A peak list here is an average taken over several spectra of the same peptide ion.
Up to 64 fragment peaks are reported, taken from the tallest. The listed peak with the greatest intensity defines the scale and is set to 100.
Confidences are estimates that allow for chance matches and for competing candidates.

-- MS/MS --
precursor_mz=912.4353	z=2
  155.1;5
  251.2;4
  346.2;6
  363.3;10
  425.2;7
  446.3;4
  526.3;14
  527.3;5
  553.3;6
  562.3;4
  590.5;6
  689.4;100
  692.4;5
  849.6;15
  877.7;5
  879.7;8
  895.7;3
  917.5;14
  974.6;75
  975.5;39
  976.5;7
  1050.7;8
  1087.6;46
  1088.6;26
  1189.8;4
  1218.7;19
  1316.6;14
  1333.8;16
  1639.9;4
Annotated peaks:
mz,ion
363.3,y(3) +TSR
526.3,y(4) +Y
689.4,y(5) +Y
917.5,y(7) +LN[Deamidated]
974.6,y(8) +G
1087.6,y(9) +L
1218.7,y(10) +M
1639.9,y(14)
346.2,y(3)-NH3
527.3,y(4) isotope
975.5,y(8) isotope
1088.6,y(9) isotope
Call: LAGSYNMLGLN[Deamidated]YYTSR (firm)
PTMs: deamidation on N11; Molecular formula: C81H122N20O26S; Theoretical neutral mass: 1822.8560 Da; Residues whose order the peaks leave open: L1-A2, G3-N6, L10-N11, T14-R16

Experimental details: Organism(s): Zea mays. The fragments were produced by HCD. Fragment tolerance: 0.5 m/z.